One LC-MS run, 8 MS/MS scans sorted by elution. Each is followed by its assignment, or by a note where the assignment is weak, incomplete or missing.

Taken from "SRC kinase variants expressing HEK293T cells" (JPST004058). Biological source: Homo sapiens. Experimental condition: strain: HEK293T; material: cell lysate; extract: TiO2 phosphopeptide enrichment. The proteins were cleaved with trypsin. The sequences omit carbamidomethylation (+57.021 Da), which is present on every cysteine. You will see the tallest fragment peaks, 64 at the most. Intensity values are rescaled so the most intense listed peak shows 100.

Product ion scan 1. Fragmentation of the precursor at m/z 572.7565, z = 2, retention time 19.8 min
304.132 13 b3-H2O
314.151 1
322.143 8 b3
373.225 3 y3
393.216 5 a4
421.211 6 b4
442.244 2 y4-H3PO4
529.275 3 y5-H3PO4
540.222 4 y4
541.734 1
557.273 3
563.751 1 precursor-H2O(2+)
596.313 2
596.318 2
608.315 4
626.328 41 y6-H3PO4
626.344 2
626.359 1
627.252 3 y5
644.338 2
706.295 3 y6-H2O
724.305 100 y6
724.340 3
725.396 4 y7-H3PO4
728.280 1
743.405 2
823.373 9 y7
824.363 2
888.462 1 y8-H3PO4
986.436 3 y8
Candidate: GTYVPSS[Phospho]PTR 98%
Mods: phosphorylation on S7 | Chemical formula: C46H74N13O19P | Backbone bonds with an ion: 6 of 9 | Organism: Homo sapiens

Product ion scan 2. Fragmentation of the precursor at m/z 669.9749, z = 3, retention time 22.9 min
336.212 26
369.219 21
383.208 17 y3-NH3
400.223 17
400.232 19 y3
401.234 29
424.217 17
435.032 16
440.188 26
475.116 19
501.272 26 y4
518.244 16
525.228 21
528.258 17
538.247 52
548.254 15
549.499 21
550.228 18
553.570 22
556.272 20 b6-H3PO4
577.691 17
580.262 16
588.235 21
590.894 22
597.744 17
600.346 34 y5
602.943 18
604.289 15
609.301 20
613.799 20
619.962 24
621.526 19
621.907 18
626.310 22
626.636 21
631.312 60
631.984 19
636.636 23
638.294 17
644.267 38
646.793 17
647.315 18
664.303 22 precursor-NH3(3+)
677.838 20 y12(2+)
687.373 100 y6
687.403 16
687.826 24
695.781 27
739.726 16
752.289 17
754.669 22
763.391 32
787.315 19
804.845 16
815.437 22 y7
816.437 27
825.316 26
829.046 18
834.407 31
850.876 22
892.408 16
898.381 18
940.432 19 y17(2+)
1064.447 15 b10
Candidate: QGSITS[Phospho]PQANEQSVTPQR 55%; else QGS[Phospho]ITSPQANEQSVTPQR 20%; else QGSIT[Phospho]SPQANEQSVTPQR 15%
The site of the modification is ambiguous.
Organism: Homo sapiens

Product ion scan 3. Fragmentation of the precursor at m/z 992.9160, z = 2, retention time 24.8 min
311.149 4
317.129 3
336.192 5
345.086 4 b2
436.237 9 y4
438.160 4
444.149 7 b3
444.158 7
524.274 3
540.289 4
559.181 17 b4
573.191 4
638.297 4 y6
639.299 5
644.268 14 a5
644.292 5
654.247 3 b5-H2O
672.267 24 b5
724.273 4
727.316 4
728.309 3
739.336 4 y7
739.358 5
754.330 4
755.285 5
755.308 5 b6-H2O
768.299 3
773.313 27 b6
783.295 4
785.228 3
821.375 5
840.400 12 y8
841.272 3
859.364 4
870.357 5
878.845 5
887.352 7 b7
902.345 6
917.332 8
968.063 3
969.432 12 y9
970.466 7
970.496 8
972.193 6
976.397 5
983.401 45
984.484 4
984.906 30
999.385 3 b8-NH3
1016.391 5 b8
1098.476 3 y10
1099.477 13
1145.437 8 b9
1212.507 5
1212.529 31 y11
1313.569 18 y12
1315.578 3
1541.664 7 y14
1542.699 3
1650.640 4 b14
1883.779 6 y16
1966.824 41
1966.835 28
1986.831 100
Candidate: TY[Phospho]VDLTNEETTDSTTSK 99%
Mods: phosphorylation on Y2 | Chemical formula: C78H126N19O39P | Backbone bonds with an ion: 13 of 16 | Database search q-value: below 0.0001 | Organism: Homo sapiens

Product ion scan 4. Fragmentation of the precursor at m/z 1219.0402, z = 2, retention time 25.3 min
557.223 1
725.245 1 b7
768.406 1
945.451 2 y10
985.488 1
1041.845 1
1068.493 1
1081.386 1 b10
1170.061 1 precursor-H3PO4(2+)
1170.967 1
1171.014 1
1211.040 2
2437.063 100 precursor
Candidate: ACAS[Phospho]PSAQVEGSPVAGSDGSQPAVK 45%; else ACASPSAQVEGS[Phospho]PVAGSDGSQPAVK 5%; else ACASPS[Phospho]AQVEGSPVAGSDGSQPAVK 5%; else other 45%
The site of the modification is ambiguous.

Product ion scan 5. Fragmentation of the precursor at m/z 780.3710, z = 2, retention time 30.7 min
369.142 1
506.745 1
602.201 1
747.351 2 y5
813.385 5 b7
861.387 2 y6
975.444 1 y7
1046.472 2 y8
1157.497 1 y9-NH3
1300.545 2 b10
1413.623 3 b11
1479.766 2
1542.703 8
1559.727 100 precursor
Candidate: KQEQANNPFY[Phospho]IK 90%
Mods: phosphorylation on Y10 | Chemical formula: C67H103N18O23P | Backbone bonds with an ion: 6 of 11 | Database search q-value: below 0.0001 | Organism: Homo sapiens

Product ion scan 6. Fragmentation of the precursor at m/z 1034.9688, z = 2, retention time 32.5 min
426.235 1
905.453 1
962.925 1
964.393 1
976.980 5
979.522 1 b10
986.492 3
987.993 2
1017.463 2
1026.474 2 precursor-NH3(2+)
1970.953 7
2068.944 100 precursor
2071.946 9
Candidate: GSVILDSGHLSTASSS[Phospho]DDLK 15%; else GSVILDSGHLSTAS[Phospho]SSDDLK 15%; else GSVILDSGHLSTASS[Phospho]SDDLK 10%; else GSVILDSGHLS[Phospho]TASSSDDLK 10%; else other 50%
The site of the modification is ambiguous.

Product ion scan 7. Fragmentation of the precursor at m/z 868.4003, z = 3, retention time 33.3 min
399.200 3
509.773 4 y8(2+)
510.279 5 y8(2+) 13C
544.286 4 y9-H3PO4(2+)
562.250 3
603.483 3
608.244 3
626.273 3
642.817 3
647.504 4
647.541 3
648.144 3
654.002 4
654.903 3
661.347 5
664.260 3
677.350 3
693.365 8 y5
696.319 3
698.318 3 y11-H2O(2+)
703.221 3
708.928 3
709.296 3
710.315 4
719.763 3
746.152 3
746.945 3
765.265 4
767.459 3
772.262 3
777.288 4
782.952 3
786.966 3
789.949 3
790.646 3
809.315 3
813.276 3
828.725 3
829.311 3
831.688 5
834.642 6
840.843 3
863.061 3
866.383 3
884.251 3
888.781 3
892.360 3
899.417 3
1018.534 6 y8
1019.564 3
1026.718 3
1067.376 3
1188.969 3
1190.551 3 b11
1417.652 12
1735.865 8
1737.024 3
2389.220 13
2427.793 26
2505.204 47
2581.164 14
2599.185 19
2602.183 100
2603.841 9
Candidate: AVKPEPTNS[Phospho]SVEVS[Phospho]PDIYQQVR 25%; else AVKPEPT[Phospho]NSSVEVS[Phospho]PDIYQQVR 20%; else AVKPEPTNSS[Phospho]VEVS[Phospho]PDIYQQVR 15%; else other 40%
The site of the modification is ambiguous.

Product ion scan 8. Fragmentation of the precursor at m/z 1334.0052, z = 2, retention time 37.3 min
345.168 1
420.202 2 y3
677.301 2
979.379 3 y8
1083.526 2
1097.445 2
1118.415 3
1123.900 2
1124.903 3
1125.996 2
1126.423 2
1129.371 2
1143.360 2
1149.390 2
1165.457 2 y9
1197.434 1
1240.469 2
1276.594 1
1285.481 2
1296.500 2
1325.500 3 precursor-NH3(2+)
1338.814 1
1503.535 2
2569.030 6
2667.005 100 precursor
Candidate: S[Phospho]TSGNDDSTSLDLEWEDEEGMNR 15%; else STSGNDDSTS[Phospho]LDLEWEDEEGMNR 15%; else STSGNDDS[Phospho]TSLDLEWEDEEGMNR 10%; else STS[Phospho]GNDDSTSLDLEWEDEEGMNR 10%; else other 50%
The site of the modification is ambiguous.